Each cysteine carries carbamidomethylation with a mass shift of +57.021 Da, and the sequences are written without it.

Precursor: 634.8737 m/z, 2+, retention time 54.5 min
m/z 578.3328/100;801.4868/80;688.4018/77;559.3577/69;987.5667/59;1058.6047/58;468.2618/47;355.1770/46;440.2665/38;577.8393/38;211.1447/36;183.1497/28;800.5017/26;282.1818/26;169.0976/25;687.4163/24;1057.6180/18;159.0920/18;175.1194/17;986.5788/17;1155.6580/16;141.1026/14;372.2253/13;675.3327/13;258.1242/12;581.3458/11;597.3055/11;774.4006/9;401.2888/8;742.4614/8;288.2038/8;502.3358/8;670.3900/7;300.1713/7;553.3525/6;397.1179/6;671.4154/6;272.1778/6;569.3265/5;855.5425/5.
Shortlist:
1. IPAWLQ[+0.9840]GTLLR (confidence 0.99)
PTMs: deamidation on Q6
Elemental formula: C60H97N15O15
Species: Homo sapiens
Measured neutral mass: 1267.733 Da
Order taken from the database: none
Identified fragments:
ion	m/z
y1 +R	175.12
y2 +L	288.20
y3 +L	401.29
y4 +T	502.34
y5 +G	559.36
y6 +Q[+0.9840]	688.40
y7 +L	801.49
y8 +W	987.57
y9 +A	1058.60
y10 +P	1155.66
y10^2	578.33
b2 +IP	211.14
b3 +A	282.18
b4 +W	468.26
b5 +L	581.35
y6-18	670.39
y10-18^2	569.33
a2	183.15
a4	440.27
a5	553.35
internal-PA-28	141.10
internal-PA	169.10
internal-AW	258.12
internal-WL-28	272.18
internal-WL	300.17
internal-PAW	355.18
internal-PAWLQ[+0.9840]	597.31
W immonium	159.09

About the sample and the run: Sample origin: Homo sapiens. Enzyme used for proteolysis: trypsin. The fragmentation method was HCD.